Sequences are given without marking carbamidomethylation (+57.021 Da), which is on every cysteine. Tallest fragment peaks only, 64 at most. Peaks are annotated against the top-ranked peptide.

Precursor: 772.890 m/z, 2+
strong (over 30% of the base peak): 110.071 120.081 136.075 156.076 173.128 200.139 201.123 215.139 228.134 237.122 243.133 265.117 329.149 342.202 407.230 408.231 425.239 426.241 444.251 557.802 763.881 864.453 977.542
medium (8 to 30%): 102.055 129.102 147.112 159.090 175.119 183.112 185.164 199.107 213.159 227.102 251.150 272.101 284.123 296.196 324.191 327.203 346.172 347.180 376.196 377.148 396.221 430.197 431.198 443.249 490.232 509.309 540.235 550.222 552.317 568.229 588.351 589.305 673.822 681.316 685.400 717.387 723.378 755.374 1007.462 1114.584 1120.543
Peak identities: y(1) at 175.119, y(3) at 376.196, y(5) at 588.351, y(6) at 717.387, y(7) at 864.453, y(8) at 977.542, y(9) at 1114.584, y(9) 2+ at 557.802, b(5) at 568.229, b(6) at 681.316, b(3)-H2O at 284.123, b(5)-H2O at 550.222, a(1) at 102.055, parent-H2O 2+ at 763.881, internal EVI-H2O at 324.191, internal VIN at 327.203, internal EVI at 342.202, imm(H) at 110.071, imm(F) at 120.081
Sequence: ETAEHLFEVINSR
Conf.: 0.99
Modified residues: none | Molecular formula: C67H105N19O23 | Monoisotopic mass: 1543.7631 Da | Share of listed intensity explained: 32% | Bond coverage: 7 of 12 | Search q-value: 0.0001 | Source protein: Glycerol-3-phosphate dehydrogenase [NAD(+)] GPDHC1, cytosolic (GPDHC1, O22216) | Location: 86-98

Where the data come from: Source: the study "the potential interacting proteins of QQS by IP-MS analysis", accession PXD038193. Biological source: Arabidopsis thaliana. Experimental condition: material: anthers; time: flower stage 12-15; genotype: QQS overexpression (35S:QQS-Flag); extract: anti-FLAG immunoprecipitation. enzyme=trypsin. Instrument: LTQ, HCD.